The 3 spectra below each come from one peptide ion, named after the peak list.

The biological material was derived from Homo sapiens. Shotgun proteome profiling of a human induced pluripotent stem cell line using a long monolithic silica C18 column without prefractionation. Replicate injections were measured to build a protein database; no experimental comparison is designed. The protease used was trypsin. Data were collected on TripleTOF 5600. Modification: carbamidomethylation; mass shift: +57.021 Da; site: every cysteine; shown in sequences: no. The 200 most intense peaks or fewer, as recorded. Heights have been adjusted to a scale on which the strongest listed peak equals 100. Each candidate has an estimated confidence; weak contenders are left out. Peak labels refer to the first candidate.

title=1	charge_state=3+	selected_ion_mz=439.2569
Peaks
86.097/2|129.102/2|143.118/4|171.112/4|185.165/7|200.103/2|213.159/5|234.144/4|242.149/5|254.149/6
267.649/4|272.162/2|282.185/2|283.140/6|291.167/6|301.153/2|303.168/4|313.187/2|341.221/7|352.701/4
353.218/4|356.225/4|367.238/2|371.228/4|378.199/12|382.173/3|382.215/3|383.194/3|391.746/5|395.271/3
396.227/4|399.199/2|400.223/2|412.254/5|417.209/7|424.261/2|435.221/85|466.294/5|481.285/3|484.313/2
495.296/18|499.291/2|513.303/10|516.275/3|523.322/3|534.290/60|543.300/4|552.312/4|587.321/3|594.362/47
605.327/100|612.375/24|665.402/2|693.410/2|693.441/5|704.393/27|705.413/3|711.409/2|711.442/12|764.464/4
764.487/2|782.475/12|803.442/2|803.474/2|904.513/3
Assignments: 234.144 -> y2 | 291.167 -> y3 | 378.199 -> y4 | 435.221 -> y5 | 534.290 -> y6 | 267.649 -> y6(2+) | 605.327 -> y7 | 303.168 -> y7(2+) | 704.393 -> y8 | 352.701 -> y8(2+) | 904.513 -> y10 | 552.312 -> y12(2+) | 213.159 -> b2 | 341.221 -> b3 | 412.254 -> b4 | 513.303 -> b5 | 612.375 -> b6 | 711.442 -> b7 | 782.475 -> b8 | 129.102 -> y1-H2O | 417.209 -> y5-H2O | 516.275 -> y6-H2O | 587.321 -> y7-H2O | 543.300 -> y12-H2O(2+) | 495.296 -> b5-H2O | 594.362 -> b6-H2O | 764.464 -> b8-H2O | 185.165 -> a2 | 143.118 -> VA-CO internal | 171.112 -> VA internal | 200.103 -> QA internal | 242.149 -> LQ internal | 254.149 -> ATV-H2O internal | 272.162 -> ATV internal | 283.140 -> QAT-H2O internal | 301.153 -> QAT internal | 313.187 -> LQA internal | 371.228 -> ATVV internal | 400.223 -> QATV internal | 86.097 -> L/I immonium
What it could be:
#1 VLQATVVAVGSGSK | 0.99
Mods: none
Bond coverage: 11 of 13
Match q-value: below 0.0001
Organism: Homo sapiens
Observed mass: 1314.749 Da

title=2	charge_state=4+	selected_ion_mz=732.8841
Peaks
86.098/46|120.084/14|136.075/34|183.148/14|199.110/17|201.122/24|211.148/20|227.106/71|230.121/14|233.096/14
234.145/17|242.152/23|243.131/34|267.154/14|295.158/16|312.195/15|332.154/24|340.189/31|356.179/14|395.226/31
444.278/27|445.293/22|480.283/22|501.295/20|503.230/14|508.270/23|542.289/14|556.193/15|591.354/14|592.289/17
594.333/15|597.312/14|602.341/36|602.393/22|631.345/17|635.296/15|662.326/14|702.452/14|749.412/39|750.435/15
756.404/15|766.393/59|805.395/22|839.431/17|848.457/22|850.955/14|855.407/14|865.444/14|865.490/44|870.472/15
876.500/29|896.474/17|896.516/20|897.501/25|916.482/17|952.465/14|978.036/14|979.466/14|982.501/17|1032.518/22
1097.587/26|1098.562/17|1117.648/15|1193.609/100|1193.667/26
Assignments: 234.145 -> y2 | 444.278 -> y4 | 602.341 -> y6 | 749.412 -> y7 | 896.474 -> y8 | 1193.609 -> y11 | 597.312 -> y11(2+) | 850.955 -> y16(2+) | 1032.518 -> y19(2+) | 243.131 -> b2 | 766.393 -> b7 | 865.444 -> b8 | 635.296 -> b6-H2O | 395.226 -> PSPI internal | 508.270 -> PAPEL internal | 86.098 -> L/I immonium | 120.084 -> F immonium | 136.075 -> Y immonium
What it could be:
#1 IEEPSPIVYSLPAPELPEAFFGTPISK | 0.90
Mods: none
Bond coverage: 10 of 26
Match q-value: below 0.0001
Organism: Homo sapiens
Observed mass: 2927.507 Da

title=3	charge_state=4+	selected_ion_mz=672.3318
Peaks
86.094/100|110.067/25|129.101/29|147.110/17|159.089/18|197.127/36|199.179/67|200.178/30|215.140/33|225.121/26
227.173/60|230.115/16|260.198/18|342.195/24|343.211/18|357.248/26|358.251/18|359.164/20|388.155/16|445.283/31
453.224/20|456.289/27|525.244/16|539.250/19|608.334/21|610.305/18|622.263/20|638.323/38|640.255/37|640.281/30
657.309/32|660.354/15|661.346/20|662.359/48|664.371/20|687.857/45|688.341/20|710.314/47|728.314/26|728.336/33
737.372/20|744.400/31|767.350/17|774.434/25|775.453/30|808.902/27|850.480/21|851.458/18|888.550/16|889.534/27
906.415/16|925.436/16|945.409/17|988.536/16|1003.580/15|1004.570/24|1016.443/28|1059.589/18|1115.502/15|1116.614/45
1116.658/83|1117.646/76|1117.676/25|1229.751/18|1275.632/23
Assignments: 147.110 -> y1 | 260.198 -> y2 | 608.334 -> y5 | 737.372 -> y6 | 850.480 -> y7 | 1275.632 -> y11 | 638.323 -> y11(2+) | 687.857 -> y12(2+) | 744.400 -> y13(2+) | 808.902 -> y14(2+) | 728.314 -> b7 | 225.121 -> b2-NH3 | 640.255 -> b6-NH3 | 710.314 -> b7-H2O | 925.436 -> b9-NH3 | 86.094 -> L/I immonium
What it could be:
#1 QLGDNEAITQEIVGCAHLENYALK | 0.90
Mods: only the fixed ones
Bond coverage: 10 of 23
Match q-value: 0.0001
Organism: Homo sapiens
Observed mass: 2685.298 Da